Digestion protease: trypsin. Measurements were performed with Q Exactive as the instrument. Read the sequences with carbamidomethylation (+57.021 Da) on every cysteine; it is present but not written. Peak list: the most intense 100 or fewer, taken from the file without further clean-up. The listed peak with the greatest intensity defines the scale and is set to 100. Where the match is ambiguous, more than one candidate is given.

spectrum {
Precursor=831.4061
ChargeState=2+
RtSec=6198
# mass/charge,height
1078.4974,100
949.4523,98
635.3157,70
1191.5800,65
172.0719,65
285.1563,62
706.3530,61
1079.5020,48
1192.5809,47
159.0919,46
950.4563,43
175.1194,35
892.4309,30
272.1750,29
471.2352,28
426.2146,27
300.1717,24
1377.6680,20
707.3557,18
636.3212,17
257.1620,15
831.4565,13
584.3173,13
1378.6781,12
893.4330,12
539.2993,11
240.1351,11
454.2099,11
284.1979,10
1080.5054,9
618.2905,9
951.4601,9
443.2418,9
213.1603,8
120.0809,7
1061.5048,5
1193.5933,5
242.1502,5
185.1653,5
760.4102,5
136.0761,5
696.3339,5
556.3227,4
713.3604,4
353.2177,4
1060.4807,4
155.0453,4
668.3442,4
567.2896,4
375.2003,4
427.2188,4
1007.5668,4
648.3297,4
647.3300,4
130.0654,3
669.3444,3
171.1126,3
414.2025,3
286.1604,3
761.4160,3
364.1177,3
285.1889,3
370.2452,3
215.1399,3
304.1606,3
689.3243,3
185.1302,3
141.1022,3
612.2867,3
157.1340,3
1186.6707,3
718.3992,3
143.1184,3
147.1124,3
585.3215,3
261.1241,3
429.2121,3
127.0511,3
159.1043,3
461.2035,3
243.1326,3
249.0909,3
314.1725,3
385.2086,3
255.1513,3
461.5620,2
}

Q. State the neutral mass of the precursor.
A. 1660.798 Da, calculated as (m/z − 1.00728) × 2.

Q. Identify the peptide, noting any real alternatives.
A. GNLWLEGWAPYAER
How sure: 99%

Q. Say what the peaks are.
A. {"175.1194": "y1", "304.1606": "y2", "375.2003": "y3", "635.3157": "y5", "706.3530": "y6", "892.4309": "y7", "949.4523": "y8", "1078.4974": "y9", "1191.5800": "y10", "1377.6680": "y11", "172.0719": "b2", "285.1563": "b3", "471.2352": "b4", "584.3173": "b5", "713.3604": "b6", "618.2905": "y5-NH3", "1060.4807": "y9-H2O", "155.0453": "b2-NH3", "454.2099": "b4-NH3", "567.2896": "b5-NH3", "696.3339": "b6-NH3", "257.1620": "a3", "443.2418": "a4", "556.3227": "a5", "215.1399": "internal LE-CO", "243.1326": "internal LE", "261.1241": "internal PY", "272.1750": "internal LW-CO", "300.1717": "internal LW", "429.2121": "internal WLE", "461.2035": "internal PYAE", "136.0761": "immonium Y", "159.0919": "immonium W", "286.1604": "b3+i", "585.3215": "b5+i", "636.3212": "y5+i", "707.3557": "y6+i", "893.4330": "y7+i", "950.4563": "y8+i", "951.4601": "y8+2i", "1079.5020": "y9+i", "1080.5054": "y9+2i", "1192.5809": "y10+i", "1193.5933": "y10+2i", "1378.6781": "y11+i"}

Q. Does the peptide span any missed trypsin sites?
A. No, none.